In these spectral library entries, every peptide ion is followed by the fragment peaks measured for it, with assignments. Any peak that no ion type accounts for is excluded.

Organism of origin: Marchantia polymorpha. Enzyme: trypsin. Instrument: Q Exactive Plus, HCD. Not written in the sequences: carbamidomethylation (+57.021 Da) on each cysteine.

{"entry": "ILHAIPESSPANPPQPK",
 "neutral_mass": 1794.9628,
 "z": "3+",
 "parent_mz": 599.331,
 "masses": [101.071,102.055,110.071,129.102,130.086,147.112,244.165,283.138,283.667,322.187,323.171,323.206,364.233,424.735,435.271,452.249,469.276,520.357,548.356,566.328,680.369,751.405,848.458,930.502],
 "heights": [11,33,30,70,22,36,28,23,14,14,15,10,19,50,54,11,11,13,76,100,27,15,51,17],
 "ion": ["Q immonium","E immonium","H immonium","y1-18","y1-17","y1","y2","int PAN","y5^2","int LHA","int PPQ","b6^2","b3","y8^2","b4","y4-17","y4","a5","b5","y5","y6","y7","y8","b9-18"]}
Probability correct: 0.99

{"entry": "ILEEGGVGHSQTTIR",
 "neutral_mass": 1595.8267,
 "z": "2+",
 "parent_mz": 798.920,
 "masses": [175.118,199.180,227.174,356.217,528.287,556.797,612.314,621.316,677.325,685.835,705.384,742.375,842.441,899.468,998.544,1112.582,1370.653],
 "heights": [58,48,54,26,21,29,23,42,23,50,25,56,32,100,32,41,40],
 "ion": ["y1","a2","b2","b3","y10^2","y11^2","y12-18^2","y12^2","y13-17^2","y13^2","y6","y14^2","y7","y8","y9","y11","y13"]}
Probability correct: 0.99

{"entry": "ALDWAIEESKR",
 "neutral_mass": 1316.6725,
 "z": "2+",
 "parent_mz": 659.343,
 "masses": [102.055,112.087,157.133,158.093,159.091,175.118,185.128,201.122,215.138,229.117,230.128,243.134,258.123,274.118,300.154,302.112,303.213,373.149,373.218,381.210,390.245,415.196,416.728,458.239,468.226,486.233,501.255,509.768,519.287,529.276,539.256,557.271,567.281,614.817,623.824,630.315,631.307,648.329,670.351,743.401,744.386,761.413,814.435,815.423,832.449,1001.507,1018.528,1115.540,1116.533,1133.554],
 "heights": [1,1,74,1,54,25,41,1,2,6,4,1,11,20,49,19,3,21,2,3,16,3,5,15,2,16,9,28,20,6,2,18,30,1,11,4,2,61,2,1,2,89,3,2,100,1,35,1,2,49],
 "ion": ["E immonium","R-17 immonium","a2","y1-17","W immonium","y1","b2","int LD-28","int IE-28","int LD","int WA-28","int IE","int WA","int DW-28","b3","int DW","y2","int DWA","y3-17","y6^2","y3","int LDW","y7^2","a4","b4-18","b4","y8-17^2","y8^2","y4","a5","b5-18","b5","y9^2","y10-18^2","y10^2","y5-18","y5-17","y5","b6","y6-18","y6-17","y6","y7-18","y7-17","y7","y8-17","y8","y9-18","y9-17","y9"]}
Probability correct: 0.99

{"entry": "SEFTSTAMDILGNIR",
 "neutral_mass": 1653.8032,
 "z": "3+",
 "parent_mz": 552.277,
 "masses": [102.055,104.053,120.080,158.092,175.118,189.085,201.122,217.081,229.116,247.074,360.155,364.150,402.243,442.236,459.264,465.191,534.217,572.348,685.429,706.302,800.457,931.489],
 "heights": [5,23,30,3,15,17,13,20,5,6,5,4,5,5,100,6,4,63,14,5,26,8],
 "ion": ["E immonium","M immonium","F immonium","y1-17","y1","a2","int DI-28","b2","int DI","int MD","int MDI","b3","y3","y4-17","y4","b4","b5-18","y5","y6","b7-18","y7","y8"]}
Probability correct: 0.99

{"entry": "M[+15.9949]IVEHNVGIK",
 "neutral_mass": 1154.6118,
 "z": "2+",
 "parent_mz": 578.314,
 "masses": [110.071,129.102,130.086,147.113,197.128,201.124,229.119,233.131,252.109,260.196,261.126,296.195,317.219,332.198,360.195,416.284,448.253,480.221,530.329,546.315,667.390,778.416,796.430,839.415,895.496,1009.521],
 "heights": [15,50,24,48,14,6,5,100,4,5,28,8,13,5,22,6,12,7,17,49,30,8,46,5,64,6],
 "ion": ["H immonium","y1-18","y1-17","y1","b2-64","int VE-28","int VE","a2","int HN","y2","b2","b3-64","y3","a3","b3","y4","y8^2","int VEHN","y5","p-64^2","y6","y7-18","y7","b7","y8","b9"]}
Probability correct: 0.99

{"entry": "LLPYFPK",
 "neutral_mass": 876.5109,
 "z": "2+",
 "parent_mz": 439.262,
 "masses": [120.081,129.102,130.086,136.075,147.112,199.180,217.132,226.154,227.174,233.128,244.165,245.128,261.122,326.177,391.232,408.190,505.241,554.296,651.349,764.426],
 "heights": [16,27,11,30,20,100,3,9,19,19,70,3,44,65,37,26,4,15,63,2],
 "ion": ["F immonium","y1-18","y1-17","Y immonium","y1","a2","int FP-28","y2-18","b2","int PY-28","y2","int FP","int PY","y5^2","y3","int PYF","int PYFP","y4","y5","y6"]}
Probability correct: 0.99